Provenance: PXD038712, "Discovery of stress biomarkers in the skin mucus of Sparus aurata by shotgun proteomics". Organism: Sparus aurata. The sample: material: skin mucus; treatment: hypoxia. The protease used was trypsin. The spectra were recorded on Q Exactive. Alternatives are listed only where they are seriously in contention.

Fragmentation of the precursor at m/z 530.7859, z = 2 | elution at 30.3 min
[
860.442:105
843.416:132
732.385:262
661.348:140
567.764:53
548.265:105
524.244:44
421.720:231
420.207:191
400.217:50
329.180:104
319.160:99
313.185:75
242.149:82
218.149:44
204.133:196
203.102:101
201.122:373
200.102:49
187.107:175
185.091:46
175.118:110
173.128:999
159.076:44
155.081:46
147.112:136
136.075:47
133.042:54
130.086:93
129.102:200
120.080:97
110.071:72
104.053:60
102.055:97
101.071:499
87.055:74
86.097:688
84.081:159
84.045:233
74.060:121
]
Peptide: SLQALQTDGK
ID confidence: secure, 99%
Chemical formula: C44H77N13O17
Precursor error: +1.1 ppm
Matched intensity: 85%
Cleavages seen: 8 of 9
Organism: Sparus aurata
Residues whose order the peaks leave open: S1-L2
Annotated peaks: {"74.060": "imm T", "84.045": "imm Q-NH3", "84.081": "imm K-NH3", "86.097": "imm L/I", "101.071": "imm Q", "129.102": "y(1)-H2O", "130.086": "y(1)-NH3", "147.112": "y(1)", "173.128": "a(2)", "187.107": "y(2)-NH3", "200.102": "internal QA", "201.122": "b(2)", "204.133": "y(2)", "242.149": "internal LQ", "313.185": "internal LQA", "319.160": "y(3)", "329.180": "b(3)", "400.217": "b(4)", "420.207": "y(4)", "421.720": "y(8)-H2O^2", "548.265": "y(5)", "661.348": "y(6)", "732.385": "y(7)", "843.416": "y(8)-NH3", "860.442": "y(8)"}